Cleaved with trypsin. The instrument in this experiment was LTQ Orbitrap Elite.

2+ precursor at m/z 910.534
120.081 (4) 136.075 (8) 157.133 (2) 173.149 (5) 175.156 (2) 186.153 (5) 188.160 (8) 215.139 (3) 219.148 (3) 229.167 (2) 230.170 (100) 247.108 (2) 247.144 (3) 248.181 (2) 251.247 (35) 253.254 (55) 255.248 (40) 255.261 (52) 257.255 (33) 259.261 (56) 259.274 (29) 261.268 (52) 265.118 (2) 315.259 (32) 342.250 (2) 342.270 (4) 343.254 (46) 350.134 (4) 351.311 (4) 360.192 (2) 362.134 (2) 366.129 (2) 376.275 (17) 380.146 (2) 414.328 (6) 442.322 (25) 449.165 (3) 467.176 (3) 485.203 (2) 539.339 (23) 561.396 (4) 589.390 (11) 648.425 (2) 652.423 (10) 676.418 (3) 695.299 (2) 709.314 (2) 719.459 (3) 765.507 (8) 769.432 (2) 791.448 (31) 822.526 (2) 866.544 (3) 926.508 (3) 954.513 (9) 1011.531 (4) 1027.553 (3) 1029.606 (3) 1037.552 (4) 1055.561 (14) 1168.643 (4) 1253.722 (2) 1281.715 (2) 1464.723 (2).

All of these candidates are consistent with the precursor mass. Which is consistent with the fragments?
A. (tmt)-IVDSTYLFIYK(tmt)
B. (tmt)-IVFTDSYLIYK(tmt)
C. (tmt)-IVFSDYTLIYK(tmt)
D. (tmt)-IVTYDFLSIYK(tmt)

It is C, (tmt)-IVFSDYTLIYK(tmt).

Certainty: near certain, 99%
Labelled peaks: 120.081 = immonium F, 136.075 = immonium Y, 230.170 = tag ion, 315.259 = a1, 343.254 = b1, 350.134 = internal FSD, 362.134 = internal DYT-H2O, 366.129 = internal SDY, 376.275 = y1, 380.146 = internal DYT, 414.328 = a2, 442.322 = b2, 467.176 = internal SDYT, 539.339 = y2, 561.396 = a3, 589.390 = b3, 648.425 = a4, 652.423 = y3, 676.418 = b4, 765.507 = y4, 791.448 = b5, 954.513 = b6, 1037.552 = b7-H2O, 1055.561 = b7, 1168.643 = b8, 1281.715 = b9